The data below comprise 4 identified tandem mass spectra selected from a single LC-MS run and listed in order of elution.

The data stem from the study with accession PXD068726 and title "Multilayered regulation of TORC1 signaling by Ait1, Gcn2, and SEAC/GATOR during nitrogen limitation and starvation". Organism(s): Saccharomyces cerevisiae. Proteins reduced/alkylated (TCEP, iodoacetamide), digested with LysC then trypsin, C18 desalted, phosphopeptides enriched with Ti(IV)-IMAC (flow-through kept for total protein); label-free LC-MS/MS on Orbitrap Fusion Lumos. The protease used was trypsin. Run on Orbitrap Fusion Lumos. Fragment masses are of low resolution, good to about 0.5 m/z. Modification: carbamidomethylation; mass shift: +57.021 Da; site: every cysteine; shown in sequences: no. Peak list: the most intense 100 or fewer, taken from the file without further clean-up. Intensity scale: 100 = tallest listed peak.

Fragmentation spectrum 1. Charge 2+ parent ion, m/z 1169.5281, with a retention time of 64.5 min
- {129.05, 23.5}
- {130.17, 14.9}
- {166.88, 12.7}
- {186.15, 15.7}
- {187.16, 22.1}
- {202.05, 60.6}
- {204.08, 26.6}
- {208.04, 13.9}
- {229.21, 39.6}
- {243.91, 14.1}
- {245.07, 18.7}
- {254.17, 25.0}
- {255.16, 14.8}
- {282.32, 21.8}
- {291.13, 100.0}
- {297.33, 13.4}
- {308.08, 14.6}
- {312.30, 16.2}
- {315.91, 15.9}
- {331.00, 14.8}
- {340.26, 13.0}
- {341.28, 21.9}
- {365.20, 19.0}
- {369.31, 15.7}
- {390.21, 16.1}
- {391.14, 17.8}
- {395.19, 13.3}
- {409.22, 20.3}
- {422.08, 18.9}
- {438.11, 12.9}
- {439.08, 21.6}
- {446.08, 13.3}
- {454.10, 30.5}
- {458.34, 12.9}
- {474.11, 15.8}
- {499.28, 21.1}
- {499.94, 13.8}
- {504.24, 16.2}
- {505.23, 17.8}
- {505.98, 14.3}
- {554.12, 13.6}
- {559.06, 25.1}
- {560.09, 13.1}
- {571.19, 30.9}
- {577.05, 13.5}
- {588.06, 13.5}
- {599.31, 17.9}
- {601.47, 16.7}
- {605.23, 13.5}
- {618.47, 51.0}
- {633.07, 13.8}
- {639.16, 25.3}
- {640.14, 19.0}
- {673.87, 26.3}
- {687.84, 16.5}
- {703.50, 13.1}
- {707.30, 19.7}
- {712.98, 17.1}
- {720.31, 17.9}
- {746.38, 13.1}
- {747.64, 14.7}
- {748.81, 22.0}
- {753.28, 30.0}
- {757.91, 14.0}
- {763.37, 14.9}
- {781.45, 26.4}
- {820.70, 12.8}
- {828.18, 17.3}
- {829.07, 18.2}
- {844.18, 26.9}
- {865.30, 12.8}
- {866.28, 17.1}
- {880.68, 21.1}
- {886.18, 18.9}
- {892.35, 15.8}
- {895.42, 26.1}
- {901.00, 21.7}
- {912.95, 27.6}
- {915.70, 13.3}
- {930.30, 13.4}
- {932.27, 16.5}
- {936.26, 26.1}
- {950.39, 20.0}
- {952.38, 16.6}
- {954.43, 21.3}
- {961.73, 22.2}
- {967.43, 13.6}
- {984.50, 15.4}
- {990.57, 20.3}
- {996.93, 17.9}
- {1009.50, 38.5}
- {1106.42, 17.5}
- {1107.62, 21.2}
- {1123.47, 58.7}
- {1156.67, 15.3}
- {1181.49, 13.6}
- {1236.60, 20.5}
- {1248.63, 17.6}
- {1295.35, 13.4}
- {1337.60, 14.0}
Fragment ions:
129.05 → y1-H2O
186.15 → y2-H2O
202.05 → b2
204.08 → y2
245.07 → a3
291.13 → y3
390.21 → y4
474.11 → b5
504.24 → y5
571.19 → b6-NH3
618.47 → y6
763.37 → y7-H2O
781.45 → y7
895.42 → y8
1009.50 → y9
1106.42 → y10-NH3
1123.47 → y10
1236.60 → y11
1337.60 → y12
Sequences that fit:
* SNASNNSNPDTINNNYNNVSGK [99%]

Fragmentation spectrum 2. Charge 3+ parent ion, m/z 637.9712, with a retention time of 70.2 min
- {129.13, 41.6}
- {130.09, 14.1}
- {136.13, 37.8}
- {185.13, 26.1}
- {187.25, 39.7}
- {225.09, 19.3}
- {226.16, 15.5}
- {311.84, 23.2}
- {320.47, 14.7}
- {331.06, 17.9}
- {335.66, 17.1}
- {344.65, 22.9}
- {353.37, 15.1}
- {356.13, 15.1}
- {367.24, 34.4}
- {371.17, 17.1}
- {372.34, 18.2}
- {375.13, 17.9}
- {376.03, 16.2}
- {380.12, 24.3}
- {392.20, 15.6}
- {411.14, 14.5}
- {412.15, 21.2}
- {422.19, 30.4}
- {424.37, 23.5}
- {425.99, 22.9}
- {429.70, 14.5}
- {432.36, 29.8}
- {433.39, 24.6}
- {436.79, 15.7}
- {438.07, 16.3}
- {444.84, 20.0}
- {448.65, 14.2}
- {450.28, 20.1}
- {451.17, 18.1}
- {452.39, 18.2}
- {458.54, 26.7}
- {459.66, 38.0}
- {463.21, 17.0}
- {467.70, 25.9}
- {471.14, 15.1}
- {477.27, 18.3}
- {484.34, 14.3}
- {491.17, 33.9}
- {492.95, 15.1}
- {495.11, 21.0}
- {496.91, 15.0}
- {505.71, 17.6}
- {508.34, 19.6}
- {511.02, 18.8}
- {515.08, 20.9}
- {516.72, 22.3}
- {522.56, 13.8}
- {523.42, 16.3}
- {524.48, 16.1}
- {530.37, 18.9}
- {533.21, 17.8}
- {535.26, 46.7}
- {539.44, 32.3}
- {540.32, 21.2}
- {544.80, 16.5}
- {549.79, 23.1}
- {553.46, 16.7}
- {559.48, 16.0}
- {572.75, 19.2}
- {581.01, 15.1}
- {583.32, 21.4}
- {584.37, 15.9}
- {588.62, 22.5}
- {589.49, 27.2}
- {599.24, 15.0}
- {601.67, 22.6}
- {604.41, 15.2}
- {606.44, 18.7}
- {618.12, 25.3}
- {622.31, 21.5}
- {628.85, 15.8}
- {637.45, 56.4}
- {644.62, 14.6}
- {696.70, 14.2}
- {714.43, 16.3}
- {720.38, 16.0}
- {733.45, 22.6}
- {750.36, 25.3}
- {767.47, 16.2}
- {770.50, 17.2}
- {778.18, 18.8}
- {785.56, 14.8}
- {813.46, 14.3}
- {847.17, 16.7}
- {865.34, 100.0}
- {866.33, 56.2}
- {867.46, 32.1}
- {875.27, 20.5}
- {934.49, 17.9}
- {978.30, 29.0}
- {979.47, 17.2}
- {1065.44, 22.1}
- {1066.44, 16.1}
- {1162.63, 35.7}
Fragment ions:
311.84 → b5++
371.17 → b3
422.19 → y3
424.37 → b7++
467.70 → b8++
508.34 → b4
533.21 → y8++
535.26 → y4
622.31 → b5
750.36 → b6
865.34 → y6
866.33 → y6 iso1
934.49 → b8
1065.44 → y8
1066.44 → y8 iso1
1162.63 → y9
Sequences that fit:
* KLEHNQPSISY[+79.9663]ICSR [98%]

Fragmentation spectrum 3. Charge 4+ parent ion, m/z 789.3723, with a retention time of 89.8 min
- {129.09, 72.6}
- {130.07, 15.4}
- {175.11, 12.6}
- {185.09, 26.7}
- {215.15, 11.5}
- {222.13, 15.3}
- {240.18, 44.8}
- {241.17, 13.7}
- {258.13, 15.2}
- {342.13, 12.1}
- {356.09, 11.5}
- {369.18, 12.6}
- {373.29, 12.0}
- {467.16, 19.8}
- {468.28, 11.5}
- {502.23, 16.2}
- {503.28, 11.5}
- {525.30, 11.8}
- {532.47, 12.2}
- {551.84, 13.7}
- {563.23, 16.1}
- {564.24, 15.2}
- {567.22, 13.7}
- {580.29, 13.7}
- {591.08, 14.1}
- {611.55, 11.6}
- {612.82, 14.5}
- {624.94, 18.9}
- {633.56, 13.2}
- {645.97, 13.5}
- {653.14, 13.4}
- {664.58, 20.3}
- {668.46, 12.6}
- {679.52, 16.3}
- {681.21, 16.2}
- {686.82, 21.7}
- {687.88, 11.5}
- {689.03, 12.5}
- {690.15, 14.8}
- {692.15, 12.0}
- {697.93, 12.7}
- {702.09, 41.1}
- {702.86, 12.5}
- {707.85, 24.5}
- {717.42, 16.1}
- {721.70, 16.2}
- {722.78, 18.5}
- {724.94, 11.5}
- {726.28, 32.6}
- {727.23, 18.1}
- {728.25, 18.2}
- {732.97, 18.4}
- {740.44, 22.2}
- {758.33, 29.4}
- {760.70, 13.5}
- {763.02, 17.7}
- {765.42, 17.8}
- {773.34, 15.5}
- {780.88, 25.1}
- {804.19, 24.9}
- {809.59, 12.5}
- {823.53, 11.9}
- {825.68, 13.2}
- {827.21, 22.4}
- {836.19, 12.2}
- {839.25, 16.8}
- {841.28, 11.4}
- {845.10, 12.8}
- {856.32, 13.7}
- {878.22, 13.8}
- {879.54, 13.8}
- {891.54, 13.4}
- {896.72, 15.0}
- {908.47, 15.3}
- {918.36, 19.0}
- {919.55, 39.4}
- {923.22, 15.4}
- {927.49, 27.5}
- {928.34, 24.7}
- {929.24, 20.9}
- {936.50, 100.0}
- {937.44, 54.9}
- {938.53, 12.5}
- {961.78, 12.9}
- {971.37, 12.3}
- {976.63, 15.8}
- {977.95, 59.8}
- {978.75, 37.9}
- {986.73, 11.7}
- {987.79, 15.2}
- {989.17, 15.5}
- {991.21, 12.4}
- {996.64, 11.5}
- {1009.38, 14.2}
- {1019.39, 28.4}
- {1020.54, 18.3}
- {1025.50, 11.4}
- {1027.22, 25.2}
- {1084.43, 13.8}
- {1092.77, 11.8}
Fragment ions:
175.11 → y1
240.18 → b2-H2O
258.13 → b2
369.18 → b3-H2O
502.23 → b4
563.23 → y5
702.09 → y12-H3PO4++
726.28 → y6
727.23 → y6 iso1
839.25 → y7
856.32 → b7-H2O
919.55 → y15++
936.50 → y8
937.44 → y8 iso1
971.37 → b8-H2O
976.63 → y16++
977.95 → y17-H3PO4++
1019.39 → b17++ or y9-H3PO4
1027.22 → y17++
1084.43 → b9-H2O
Sequences that fit:
* EKEDEENDITNSHINRLT[+79.9663]PLYETSAR [95%]

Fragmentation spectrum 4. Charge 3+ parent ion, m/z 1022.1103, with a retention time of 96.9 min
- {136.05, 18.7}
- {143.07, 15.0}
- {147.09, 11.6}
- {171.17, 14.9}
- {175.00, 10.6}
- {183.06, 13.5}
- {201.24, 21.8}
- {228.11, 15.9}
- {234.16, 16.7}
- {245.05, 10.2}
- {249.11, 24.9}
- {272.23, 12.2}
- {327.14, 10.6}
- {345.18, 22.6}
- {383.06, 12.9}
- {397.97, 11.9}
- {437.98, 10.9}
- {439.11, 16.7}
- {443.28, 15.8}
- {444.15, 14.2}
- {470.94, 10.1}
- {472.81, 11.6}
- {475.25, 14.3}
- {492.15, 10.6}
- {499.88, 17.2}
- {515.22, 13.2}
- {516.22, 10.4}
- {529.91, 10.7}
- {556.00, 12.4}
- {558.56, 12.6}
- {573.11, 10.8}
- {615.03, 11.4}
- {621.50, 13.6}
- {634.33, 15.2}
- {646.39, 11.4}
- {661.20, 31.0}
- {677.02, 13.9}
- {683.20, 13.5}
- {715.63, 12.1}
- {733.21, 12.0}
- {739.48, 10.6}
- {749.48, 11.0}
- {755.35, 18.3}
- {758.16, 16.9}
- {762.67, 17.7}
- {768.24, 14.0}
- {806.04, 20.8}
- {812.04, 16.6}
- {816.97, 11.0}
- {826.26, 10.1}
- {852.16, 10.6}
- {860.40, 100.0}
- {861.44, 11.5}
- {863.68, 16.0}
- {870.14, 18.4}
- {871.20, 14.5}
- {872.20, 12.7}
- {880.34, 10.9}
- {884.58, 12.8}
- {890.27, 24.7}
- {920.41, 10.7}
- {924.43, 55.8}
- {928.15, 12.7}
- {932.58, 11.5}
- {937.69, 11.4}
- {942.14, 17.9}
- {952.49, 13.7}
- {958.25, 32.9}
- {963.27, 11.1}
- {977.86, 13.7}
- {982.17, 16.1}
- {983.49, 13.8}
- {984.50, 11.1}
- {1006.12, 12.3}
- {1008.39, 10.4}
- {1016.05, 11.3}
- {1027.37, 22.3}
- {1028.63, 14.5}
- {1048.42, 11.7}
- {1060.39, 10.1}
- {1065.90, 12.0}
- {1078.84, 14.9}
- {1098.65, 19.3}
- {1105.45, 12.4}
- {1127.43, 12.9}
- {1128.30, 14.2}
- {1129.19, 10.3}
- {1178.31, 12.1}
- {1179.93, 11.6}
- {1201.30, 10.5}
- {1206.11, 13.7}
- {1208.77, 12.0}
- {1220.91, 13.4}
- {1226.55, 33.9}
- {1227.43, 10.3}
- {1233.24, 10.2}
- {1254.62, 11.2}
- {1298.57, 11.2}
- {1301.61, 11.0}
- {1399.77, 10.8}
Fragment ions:
175.00 → y1
201.24 → b3++
383.06 → b3-H2O
515.22 → b9-H3PO4++
661.20 → y6
683.20 → b5
755.35 → b13++
812.04 → b6
863.68 → y17++
890.27 → y8
958.25 → b8-H3PO4
1027.37 → y9
1127.43 → b9 or y22++
1128.30 → b10-H3PO4
1129.19 → b10-H3PO4 iso1
1226.55 → b10
1298.57 → y12
Sequences that fit:
* ERDS[+79.9663]DEDEAVILGGVTAEAHNDNGNNSR [99%]